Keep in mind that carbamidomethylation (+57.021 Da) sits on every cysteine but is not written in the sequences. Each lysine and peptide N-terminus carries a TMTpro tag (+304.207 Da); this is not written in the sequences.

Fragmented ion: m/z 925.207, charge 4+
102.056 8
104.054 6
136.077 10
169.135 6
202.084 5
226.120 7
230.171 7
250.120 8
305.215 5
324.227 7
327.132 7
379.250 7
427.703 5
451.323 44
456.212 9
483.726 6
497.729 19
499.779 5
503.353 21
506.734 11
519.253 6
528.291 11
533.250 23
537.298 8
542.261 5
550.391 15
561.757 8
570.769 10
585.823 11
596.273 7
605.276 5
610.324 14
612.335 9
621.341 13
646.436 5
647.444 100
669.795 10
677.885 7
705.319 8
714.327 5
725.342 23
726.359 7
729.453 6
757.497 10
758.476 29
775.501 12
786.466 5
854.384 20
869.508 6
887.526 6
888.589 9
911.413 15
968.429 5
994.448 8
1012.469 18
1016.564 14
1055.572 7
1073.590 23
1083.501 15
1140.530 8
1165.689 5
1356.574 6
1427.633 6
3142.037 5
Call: SSMDEGTAGSEAMATEEMSNLVNYIQPVK [99%]
Molecular formula: C143[13C]14H255N35[15N]4O56S3
Calculated monoisotopic mass: 3696.7818 Da
Explained intensity: 54%
Backbone bonds with an ion: 15 of 28
Measured neutral mass: 3696.799 Da
Ions assigned: {"E immonium": 102.056, "M immonium": 104.054, "Y immonium": 136.077, "internal-SN": 202.084, "internal-QP": 226.120, "intact tag": 305.215, "y_3²⁺": 324.227, "y_1": 451.323, "y_2": 550.391, "b_3": 610.324, "y_3": 647.444, "b_4": 725.342, "y_4-H2O": 757.497, "y_4-NH3": 758.476, "y_4": 775.501, "b_5": 854.384, "y_5": 888.589, "b_6": 911.413, "b_7-H2O": 994.448, "b_7": 1012.469, "b_8": 1083.501, "b_9": 1140.530, "y_7": 1165.689, "b_11": 1356.574, "b_12": 1427.633}

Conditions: Sample: Mus musculus. Recorded for this sample: material: medial prefrontal cortex. For digestion, trypsin was used. For these measurements the instrument was Orbitrap Fusion Lumos.